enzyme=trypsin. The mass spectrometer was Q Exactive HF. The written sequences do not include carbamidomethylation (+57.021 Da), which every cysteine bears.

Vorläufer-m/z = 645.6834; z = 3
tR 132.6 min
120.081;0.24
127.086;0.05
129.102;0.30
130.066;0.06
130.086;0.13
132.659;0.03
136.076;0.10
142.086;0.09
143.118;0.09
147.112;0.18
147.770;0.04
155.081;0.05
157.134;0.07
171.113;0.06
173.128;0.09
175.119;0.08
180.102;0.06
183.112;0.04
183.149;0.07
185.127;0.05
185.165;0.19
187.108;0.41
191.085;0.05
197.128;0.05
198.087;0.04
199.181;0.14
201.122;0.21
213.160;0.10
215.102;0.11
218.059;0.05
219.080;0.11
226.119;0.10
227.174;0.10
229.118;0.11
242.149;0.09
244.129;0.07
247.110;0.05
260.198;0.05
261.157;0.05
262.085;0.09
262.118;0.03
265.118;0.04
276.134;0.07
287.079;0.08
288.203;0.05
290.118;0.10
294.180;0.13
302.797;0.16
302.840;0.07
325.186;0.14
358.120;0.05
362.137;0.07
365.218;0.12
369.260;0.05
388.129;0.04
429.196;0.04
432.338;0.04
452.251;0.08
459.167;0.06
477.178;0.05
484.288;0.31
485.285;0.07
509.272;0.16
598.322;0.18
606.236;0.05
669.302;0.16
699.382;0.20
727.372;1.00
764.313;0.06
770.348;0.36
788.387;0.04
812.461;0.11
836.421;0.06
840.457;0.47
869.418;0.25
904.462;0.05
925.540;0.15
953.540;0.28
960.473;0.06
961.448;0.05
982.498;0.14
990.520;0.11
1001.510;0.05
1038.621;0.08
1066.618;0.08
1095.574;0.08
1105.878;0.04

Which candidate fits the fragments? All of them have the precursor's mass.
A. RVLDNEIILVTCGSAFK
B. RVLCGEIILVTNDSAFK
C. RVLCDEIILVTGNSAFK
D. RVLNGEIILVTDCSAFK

The answer is A. For the b and y ions, the match counts are 18 for A, 6 for B, 6 for C and 6 for D.

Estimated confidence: 0.99
Identified fragments:
* 147.112 = y1
* 294.180 = y2
* 365.218 = y3
* 183.112 = y3++
* 452.251 = y4
* 509.272 = y5
* 669.302 = y6
* 770.348 = y7
* 869.418 = y8
* 982.498 = y9
* 1095.574 = y10
* 369.260 = b3
* 484.288 = b4
* 598.322 = b5
* 727.372 = b6
* 840.457 = b7
* 953.540 = b8
* 1066.618 = b9
* 129.102 = y1-H2O
* 130.086 = y1-NH3
* 120.081 = b2-NH3++
* 699.382 = a6
* 812.461 = a7
* 925.540 = a8
* 173.128 = internal-VT-CO
* 185.165 = internal-VL-CO
* 199.181 = internal-II-CO
* 201.122 = internal-VT
* 213.160 = internal-VL
* 218.059 = internal-CG
* 227.174 = internal-II
* 229.118 = internal-LD
* 262.085 = internal-TC